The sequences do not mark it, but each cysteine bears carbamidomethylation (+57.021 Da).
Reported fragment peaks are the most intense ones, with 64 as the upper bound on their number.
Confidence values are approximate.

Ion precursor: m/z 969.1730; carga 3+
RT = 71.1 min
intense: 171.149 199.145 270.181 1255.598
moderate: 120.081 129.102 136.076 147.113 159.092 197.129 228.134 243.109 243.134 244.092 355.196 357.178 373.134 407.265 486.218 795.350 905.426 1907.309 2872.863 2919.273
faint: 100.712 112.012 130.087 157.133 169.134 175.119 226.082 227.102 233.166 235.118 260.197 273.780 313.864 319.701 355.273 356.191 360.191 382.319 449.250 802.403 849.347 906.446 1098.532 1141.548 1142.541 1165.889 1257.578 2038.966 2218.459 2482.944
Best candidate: VVAINEELLDSPEKINADAFGSWFIK (prob. 0.90)
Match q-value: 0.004 | Observed mass: 2904.497 Da | Residues whose order the peaks leave open: I4-I15, N16-W23
Interpreted peaks:
* 120.081 = imm F
* 129.102 = y1-H2O
* 130.087 = y1-NH3
* 147.113 = y1
* 159.092 = imm W
* 171.149 = a2
* 199.145 = b2
* 226.082 = int NE-H2O
* 227.102 = int PE
* 228.134 = int IN
* 243.134 = int EL
* 244.092 = int NE
* 260.197 = y2
* 270.181 = b3
* 355.196 = int PEK
* 357.178 = int INE
* 373.134 = int NEE
* 407.265 = y3
* 486.218 = int INEE
* 1255.598 = y11

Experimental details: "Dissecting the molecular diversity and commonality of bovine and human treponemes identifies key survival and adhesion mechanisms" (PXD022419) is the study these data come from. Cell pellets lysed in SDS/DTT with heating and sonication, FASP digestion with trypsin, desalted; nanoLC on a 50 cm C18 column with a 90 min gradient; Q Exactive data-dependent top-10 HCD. Experimental condition: organism: Treponema pedis; material: cell pellet. Peptides were generated by digestion with trypsin. Acquisition was done on Q Exactive.